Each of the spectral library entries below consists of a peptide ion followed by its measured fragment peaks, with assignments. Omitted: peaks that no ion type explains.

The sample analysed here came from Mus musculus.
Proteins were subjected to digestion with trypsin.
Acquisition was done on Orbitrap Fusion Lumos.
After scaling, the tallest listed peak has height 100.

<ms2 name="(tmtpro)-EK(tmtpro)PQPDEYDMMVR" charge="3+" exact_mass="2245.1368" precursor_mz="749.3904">
<productMz>136.076 175.120 305.215 434.257 536.271 943.399 1155.470 1380.594</productMz>
<height>87 77 59 42 100 71 60 58</height>
<ann>"imm Y" "y1" "tag ion" "b1" "y4" "y7" "y9" "y11"</ann>
</ms2>
Match probability: 99%

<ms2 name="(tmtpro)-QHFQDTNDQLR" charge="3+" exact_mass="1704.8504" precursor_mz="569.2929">
<productMz>101.072 110.072 120.081 158.094 175.120 285.671 288.207 305.218 405.279 416.266 433.275 542.340 746.380 861.407 972.443 989.477 1136.524</productMz>
<height>9 100 71 12 16 22 8 10 10 24 72 13 20 14 9 14 10</height>
<ann>"imm Q" "imm H" "imm F" "y1-NH3" "y1" "b2(2+)" "y2" "tag ion" "a1" "y3" "b1" "a2" "y6" "y7" "y8-NH3" "y8" "y9"</ann>
</ms2>
Match probability: 99%

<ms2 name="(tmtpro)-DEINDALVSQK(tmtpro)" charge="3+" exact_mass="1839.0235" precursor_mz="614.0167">
<productMz>230.078 281.682 290.190 301.116 305.216 420.242 451.321 549.282 562.356 579.380 634.382 644.358 662.370 666.413 765.484 776.419 891.441 934.488 962.476 1075.568</productMz>
<height>32 6 6 6 30 20 100 90 17 20 8 8 88 76 22 19 84 6 74 15</height>
<ann>"int(ND)" "y2-NH3(2+)" "y2(2+)" "int(NDA)" "tag ion" "b1" "y1" "b2" "y2-NH3" "y2" "a3" "b3-H2O" "b3" "y3" "y4" "b4" "b5" "a6" "b6" "b7"</ann>
</ms2>
Match probability: 99%

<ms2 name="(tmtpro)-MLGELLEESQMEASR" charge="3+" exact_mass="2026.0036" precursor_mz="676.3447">
<productMz>102.055 112.088 175.120 187.071 215.140 243.137 262.152 305.216 333.187 408.258 436.257 462.234 549.339 593.274 606.360 707.410 721.336 735.406 808.369 848.494 937.420 1066.452 1067.454 1179.524</productMz>
<height>21 5 17 7 7 7 12 8 13 8 22 13 18 16 26 16 7 100 22 42 19 14 15 9</height>
<ann>"imm E" "imm R-NH3" "y1" "int(GE)" "int(EL-CO)" "int(EL)" "y2" "tag ion" "y3" "a1" "b1" "y4" "b2" "y5" "b3" "a4" "y6" "b4" "y7" "b5" "y8" "y9" "y9 isotope" "y10"</ann>
</ms2>
Match probability: 99%

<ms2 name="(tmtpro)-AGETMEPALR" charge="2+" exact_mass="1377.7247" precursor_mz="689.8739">
<productMz>112.087 169.098 175.119 271.178 282.181 305.216 348.262 439.272 456.294 562.321 663.368 794.401 817.426 923.445 1003.490 1091.528</productMz>
<height>8 9 59 7 9 12 9 27 100 14 27 17 20 25 10 7</height>
<ann>"imm R-NH3" "int(PA)" "y1" "y2-NH3" "int(PAL)" "tag ion" "a1" "y4-NH3" "y4" "b3" "b4" "b5" "y7" "b6" "y9" "b8"</ann>
</ms2>
Match probability: 99%

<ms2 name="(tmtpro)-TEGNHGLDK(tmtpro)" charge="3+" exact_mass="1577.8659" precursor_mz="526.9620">
<productMz>102.055 110.072 195.089 305.216 406.262 413.703 422.221 442.217 450.731 451.320 535.303 566.350 592.330 678.377 679.427 706.372 736.456 873.520</productMz>
<height>4 100 3 12 4 5 10 4 7 18 4 19 10 11 8 48 20 4</height>
<ann>"imm E" "imm H" "int(HG)" "tag ion" "b1" "b5-NH3(2+)" "b5(2+)" "b6-NH3(2+)" "b6(2+)" "y1" "b2" "y2" "b3" "a4" "y3" "b4" "y4" "y5"</ann>
</ms2>
Match probability: 90%